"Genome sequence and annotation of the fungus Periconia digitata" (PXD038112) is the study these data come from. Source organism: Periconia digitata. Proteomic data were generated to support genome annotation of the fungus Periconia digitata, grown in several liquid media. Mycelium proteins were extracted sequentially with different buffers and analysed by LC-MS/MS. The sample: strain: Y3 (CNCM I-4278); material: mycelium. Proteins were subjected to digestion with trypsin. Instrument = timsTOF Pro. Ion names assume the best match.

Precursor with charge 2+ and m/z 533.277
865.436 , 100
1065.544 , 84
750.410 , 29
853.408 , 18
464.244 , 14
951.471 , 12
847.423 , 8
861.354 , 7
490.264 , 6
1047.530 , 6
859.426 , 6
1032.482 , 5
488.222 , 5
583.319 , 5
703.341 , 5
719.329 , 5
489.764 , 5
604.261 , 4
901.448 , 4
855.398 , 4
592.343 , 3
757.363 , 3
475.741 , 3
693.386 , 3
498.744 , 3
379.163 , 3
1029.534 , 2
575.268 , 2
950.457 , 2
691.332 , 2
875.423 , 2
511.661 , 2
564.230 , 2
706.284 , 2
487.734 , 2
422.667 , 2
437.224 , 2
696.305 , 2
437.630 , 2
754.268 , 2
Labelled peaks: 464.244 [y4]; 592.343 [y5]; 693.386 [y6]; 750.410 [y7]; 865.436 [y8]; 489.764 [y9^2+]; 847.423 [y8-H2O]; 1065.544 [precursor]
Rank 1: SLDGTKPGYK
P(correct): 99%
Intensity explained: 65%
Bonds covered: 6 of 9
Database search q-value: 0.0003